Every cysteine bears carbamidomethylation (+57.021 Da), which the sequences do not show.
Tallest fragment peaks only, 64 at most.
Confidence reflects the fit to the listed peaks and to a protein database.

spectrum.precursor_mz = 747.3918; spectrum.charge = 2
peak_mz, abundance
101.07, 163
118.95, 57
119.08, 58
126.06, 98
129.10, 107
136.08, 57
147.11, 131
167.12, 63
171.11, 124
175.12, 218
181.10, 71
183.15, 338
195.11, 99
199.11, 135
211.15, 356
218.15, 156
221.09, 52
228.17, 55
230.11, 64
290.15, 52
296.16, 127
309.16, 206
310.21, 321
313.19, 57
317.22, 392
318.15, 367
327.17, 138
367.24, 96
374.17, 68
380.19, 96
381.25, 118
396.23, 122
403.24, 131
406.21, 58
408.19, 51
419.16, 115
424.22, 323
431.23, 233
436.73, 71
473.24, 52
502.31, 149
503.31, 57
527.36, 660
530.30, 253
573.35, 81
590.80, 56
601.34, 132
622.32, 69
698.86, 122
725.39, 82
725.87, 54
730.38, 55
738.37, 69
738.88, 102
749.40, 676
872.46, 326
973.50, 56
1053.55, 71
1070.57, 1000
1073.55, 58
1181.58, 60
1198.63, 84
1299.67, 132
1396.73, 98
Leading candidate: PPTQPTPTNSANLR
Assignment confidence: high
Modifications: none | Molecular formula: C63H104N20O22 | Matched intensity: 36% | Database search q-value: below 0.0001 | Taxon: Candida albicans | Observed mass: 1492.769 Da
Interpreted peaks: 101.07: imm. Q, 167.12: a2, 175.12: y1, 195.11: b2, 296.16: b3, 309.16: internal PTQ-H2O, 327.17: internal PTQ, 374.17: internal TNSA, 396.23: a4, 406.21: b4-H2O, 424.22: b4, 436.73: y8++, 590.80: y11-H2O++, 622.32: b6, 698.86: y13++, 738.88: prec-NH3++, 872.46: y8, 1070.57: y10, 1198.63: y11, 1299.67: y12, 1396.73: y13

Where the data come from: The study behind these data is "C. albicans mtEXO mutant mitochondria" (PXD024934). The sample under study is from Candida albicans. enzyme=trypsin. The mass spectrometer used was LTQ Orbitrap Elite, with HCD as the fragmentation method.